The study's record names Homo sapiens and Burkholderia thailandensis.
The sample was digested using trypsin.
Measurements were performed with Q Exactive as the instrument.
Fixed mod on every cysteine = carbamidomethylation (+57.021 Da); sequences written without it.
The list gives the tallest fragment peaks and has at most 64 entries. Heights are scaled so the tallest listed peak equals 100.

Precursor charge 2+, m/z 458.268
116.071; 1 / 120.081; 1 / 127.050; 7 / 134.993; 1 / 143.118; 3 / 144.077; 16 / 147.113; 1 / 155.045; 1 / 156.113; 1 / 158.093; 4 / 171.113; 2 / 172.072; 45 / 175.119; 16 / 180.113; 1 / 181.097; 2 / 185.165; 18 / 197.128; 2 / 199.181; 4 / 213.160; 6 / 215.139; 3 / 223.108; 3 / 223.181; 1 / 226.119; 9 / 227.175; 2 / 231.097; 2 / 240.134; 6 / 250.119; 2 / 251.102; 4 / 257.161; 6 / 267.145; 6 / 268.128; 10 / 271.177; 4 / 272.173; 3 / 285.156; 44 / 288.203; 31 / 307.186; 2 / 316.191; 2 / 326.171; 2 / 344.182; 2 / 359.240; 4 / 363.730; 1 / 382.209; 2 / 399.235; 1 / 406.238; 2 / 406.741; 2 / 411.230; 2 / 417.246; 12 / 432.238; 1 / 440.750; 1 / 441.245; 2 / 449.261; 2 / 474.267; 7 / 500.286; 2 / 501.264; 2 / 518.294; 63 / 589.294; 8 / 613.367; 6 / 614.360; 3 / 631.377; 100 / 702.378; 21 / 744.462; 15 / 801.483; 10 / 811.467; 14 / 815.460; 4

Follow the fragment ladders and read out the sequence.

The precursor ion at m/z 458.268 carries charge 2+, so its neutral mass is 914.521 Da.

y series read C-terminus first; origin at water plus a proton (19.018):
y1 175.119: +156.101 = R
y2 288.203: +113.084 = L/I
y3 417.246: +129.043 = E
y4 518.294: +101.048 = T
y5 631.377: +113.083 = L/I
y6 744.462: +113.085 = L/I
y7 801.483: +57.021 = G
What is left from the last y ion to MH+: 114.05 = N

Reading from the N-terminal end, the b series starts at a proton (1.007):
b2 172.072: +171.065 = a gap that may be G + N (this step gives no order)
b3 285.156: +113.084 = L/I

Result: NGLLTELR, 914.519 Da (calculated). The masses do not tell L from I, so that choice is not read from the ladders.

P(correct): 0.99
Peak labels: {"175.12": "y(1)+", "288.20": "y(2)+", "417.25": "y(3)+", "518.29": "y(4)+", "631.38": "y(5)+", "316.19": "y(5)++", "744.46": "y(6)+", "801.48": "y(7)+", "172.07": "b(2)+", "285.16": "b(3)+", "158.09": "y(1)-NH3+", "271.18": "y(2)-NH3+", "399.24": "y(3)-H2O+", "500.29": "y(4)-H2O+", "501.26": "y(4)-NH3+", "613.37": "y(5)-H2O+", "307.19": "y(5)-H2O++", "363.73": "y(6)-H2O++", "155.05": "b(2)-NH3+", "267.15": "b(3)-H2O+", "268.13": "b(3)-NH3+", "144.08": "a(2)+", "257.16": "a(3)+", "449.26": "precursor-H2O++", "143.12": "internal-GL-CO", "171.11": "internal-GL", "197.13": "internal-LT-H2O", "199.18": "internal-LL-CO", "215.14": "internal-LT", "227.18": "internal-LL", "231.10": "internal-TE", "326.17": "internal-LTE-H2O", "344.18": "internal-LTE"}